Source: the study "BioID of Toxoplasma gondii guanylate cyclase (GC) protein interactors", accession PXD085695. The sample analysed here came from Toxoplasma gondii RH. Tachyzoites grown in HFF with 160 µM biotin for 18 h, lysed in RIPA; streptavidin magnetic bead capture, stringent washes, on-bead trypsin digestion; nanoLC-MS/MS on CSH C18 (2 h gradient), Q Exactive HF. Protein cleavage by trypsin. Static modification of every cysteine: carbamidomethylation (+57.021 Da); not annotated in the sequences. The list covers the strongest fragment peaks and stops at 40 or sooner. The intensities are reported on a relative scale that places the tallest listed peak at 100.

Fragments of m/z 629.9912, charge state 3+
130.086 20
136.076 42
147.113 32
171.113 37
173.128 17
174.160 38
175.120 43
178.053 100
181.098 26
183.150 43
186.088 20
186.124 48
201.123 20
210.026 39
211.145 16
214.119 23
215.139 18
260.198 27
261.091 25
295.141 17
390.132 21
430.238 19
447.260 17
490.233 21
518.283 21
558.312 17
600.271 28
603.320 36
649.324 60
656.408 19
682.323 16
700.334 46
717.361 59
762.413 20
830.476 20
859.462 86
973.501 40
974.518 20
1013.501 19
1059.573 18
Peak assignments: {"147.113": "y1", "260.198": "y2", "518.283": "y4", "649.324": "y5", "762.413": "y6", "859.462": "y7", "430.238": "y7++", "973.501": "y8", "181.098": "b3++", "490.233": "b4", "603.320": "b5", "717.361": "b6", "130.086": "y1-NH3", "700.334": "b6-NH3", "183.150": "int PI-CO", "211.145": "int PI", "261.091": "int ME", "390.132": "int MEE", "600.271": "int PIMEE"}
Best match: KTMEINPTNPIMEELK
Match confidence: almost certain
PTMs: none
Elemental formula: C81H138N20O27S2
Precursor mass error: +1.9 ppm
Cleavages seen: 11 of 15
Protein's organism: Toxoplasma gondii